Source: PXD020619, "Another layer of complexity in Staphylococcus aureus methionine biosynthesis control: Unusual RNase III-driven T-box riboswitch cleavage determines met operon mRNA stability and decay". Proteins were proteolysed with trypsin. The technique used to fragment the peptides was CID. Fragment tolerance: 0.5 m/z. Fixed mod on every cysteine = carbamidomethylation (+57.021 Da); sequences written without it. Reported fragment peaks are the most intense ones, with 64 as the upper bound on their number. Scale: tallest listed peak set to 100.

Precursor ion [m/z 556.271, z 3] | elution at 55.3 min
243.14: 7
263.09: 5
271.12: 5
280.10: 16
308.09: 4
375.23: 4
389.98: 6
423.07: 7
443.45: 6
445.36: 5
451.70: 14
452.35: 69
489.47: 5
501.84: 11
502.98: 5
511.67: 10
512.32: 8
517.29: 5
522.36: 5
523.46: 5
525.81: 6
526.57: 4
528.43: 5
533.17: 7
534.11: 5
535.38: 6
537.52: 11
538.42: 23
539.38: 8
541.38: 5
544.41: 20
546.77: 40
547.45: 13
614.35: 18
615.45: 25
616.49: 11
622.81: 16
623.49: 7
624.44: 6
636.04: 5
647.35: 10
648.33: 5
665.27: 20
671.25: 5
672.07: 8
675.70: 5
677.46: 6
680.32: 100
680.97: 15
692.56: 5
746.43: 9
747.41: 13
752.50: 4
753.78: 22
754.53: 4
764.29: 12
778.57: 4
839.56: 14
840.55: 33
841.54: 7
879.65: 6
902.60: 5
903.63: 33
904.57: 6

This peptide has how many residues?
It has 13 residues.

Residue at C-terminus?
It is lysine (K).

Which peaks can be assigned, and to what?
y(5) at 677.46, y(7) +PE at 903.63, y(7)++ at 452.35, y(8)++ +V at 501.84, y(10)++ +QN at 622.81, y(11)++ +D at 680.32, y(12)++ +F at 753.78, b(2) +CF at 308.09, b(3) +D at 423.07, b(5) +QN at 665.27, b(6) +V at 764.29, b(4)-H2O at 533.17, b(5)-H2O at 647.35, a(2) at 280.10, y(7) iso1 at 904.57

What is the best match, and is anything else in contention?
CFDQNVPEEINR[+10.0083]K[+8.0142] - 0.99

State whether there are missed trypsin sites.
Count: 0.

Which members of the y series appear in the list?
y5, y7, y8, y10, y11 and y12.

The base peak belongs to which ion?
m/z 680.32 is assigned as y(11)++, that is, the last 11 residues (DQNVPEEINRK), charge 2+.

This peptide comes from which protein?
Capsular polysaccharide synthesis enzyme CapG (capG, A0A0H3K5M7), residues 123 to 135.